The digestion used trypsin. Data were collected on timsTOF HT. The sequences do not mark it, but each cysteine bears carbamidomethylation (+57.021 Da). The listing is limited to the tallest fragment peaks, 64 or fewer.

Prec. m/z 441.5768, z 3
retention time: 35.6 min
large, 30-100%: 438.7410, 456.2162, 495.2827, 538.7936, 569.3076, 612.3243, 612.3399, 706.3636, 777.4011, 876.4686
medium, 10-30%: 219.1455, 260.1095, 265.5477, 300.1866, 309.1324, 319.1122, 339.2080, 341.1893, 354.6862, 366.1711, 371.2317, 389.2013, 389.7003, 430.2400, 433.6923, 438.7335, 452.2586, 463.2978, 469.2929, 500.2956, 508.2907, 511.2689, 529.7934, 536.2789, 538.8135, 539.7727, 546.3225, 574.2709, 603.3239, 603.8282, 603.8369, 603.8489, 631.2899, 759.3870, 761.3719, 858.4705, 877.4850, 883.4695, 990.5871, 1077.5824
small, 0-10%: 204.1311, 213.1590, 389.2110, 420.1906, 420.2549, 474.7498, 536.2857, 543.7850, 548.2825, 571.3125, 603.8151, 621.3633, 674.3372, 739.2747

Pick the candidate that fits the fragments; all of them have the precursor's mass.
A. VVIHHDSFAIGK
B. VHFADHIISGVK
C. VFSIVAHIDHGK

Select C (VFSIVAHIDHGK). Matched b and y ions by option: 2 for A, 1 for B and 13 for C.

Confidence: 99%
Ion assignments: 204.1311 y2; 341.1893 y3; 456.2162 y4; 569.3076 y5; 706.3636 y6; 777.4011 y7; 389.2013 y7^2+; 876.4686 y8; 438.7410 y8^2+; 495.2827 y9^2+; 538.7936 y10^2+; 612.3243 y11^2+; 546.3225 b5; 759.3870 y7-H2O; 858.4705 y8-H2O; 529.7934 y10-H2O^2+; 603.3239 y11-H2O^2+; 603.8151 y11-NH3^2+; 219.1455 a2; 213.1590 int(IV); 603.8282 y11-H2O^2+ isotope